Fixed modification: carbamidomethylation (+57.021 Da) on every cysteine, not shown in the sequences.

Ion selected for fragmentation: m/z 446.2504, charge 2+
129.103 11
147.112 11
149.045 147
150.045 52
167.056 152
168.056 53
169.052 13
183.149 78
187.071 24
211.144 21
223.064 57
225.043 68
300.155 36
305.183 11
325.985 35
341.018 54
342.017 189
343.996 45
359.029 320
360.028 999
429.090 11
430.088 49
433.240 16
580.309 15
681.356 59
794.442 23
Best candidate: PLTFGAGTK [90%]
Modifications: none; Chemical formula: C41H66N10O12; Precursor error: +0.1 ppm; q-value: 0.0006; Peptide ends: one end was not made by the enzyme
Fragment matches: 183.149 = a(2), 681.356 = y(7), 794.442 = y(8), 211.144 = b(2), 433.240 = y(5), 580.309 = y(6), 305.183 = y(3), 129.103 = y(1)-H2O, 147.112 = y(1)

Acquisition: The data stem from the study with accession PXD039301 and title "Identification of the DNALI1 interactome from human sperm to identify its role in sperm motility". The sample under study is from Homo sapiens. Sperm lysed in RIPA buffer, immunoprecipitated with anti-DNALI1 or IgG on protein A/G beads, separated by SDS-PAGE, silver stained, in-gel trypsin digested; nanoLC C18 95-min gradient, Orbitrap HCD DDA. The sample: material: sperm; treatment: anti-DNALI1 immunoprecipitation; extract: immunoprecipitate, in-gel digest. The digesting enzyme was trypsin. The instrument used was Orbitrap Fusion. These are deconvoluted peaks, so an ion of higher charge, the precursor included, can appear at its 1+ m/z.